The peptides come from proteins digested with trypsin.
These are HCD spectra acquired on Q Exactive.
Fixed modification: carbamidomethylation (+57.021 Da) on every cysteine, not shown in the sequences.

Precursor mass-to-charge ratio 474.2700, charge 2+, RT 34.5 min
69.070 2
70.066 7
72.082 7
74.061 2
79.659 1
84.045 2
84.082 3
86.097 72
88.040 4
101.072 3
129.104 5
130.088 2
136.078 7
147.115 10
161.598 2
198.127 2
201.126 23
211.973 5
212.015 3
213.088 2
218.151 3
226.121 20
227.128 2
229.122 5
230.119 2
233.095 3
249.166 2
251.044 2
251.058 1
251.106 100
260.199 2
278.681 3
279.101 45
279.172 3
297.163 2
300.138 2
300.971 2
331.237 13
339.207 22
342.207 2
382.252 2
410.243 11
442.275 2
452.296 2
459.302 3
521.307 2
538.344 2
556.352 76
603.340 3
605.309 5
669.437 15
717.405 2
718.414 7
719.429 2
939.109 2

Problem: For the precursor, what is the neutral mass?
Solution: First m/z − 1.00728, then × 2: 946.525 Da.

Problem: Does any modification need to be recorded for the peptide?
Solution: The answer is no.

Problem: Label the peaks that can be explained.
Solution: 147.115 -> y1 +K, 218.151 -> y2 +A, 331.237 -> y3 +L, 459.302 -> y4 +Q, 556.352 -> y5 +P, 278.681 -> y5(2+), 669.437 -> y6 +I, 279.101 -> b2 +DY, 129.104 -> y1-H2O, 130.088 -> y1-NH3, 201.126 -> y2-NH3, 442.275 -> y4-NH3, 88.040 -> a1, 251.106 -> a2, 198.127 -> int. PQ-CO, 226.121 -> int. PQ, 339.207 -> int. IPQ, 410.243 -> int. PQLA, 70.066 -> P immonium, 84.045 -> Q-NH3 immonium, 84.082 -> K-NH3 immonium, 86.097 -> L/I immonium, 101.072 -> Q immonium, 136.078 -> Y immonium

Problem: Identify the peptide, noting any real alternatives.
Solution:
* DYIPQLAK	0.99

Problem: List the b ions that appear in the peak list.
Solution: b2.

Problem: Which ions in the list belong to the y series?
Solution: y1, y2, y3, y4, y5 and y6.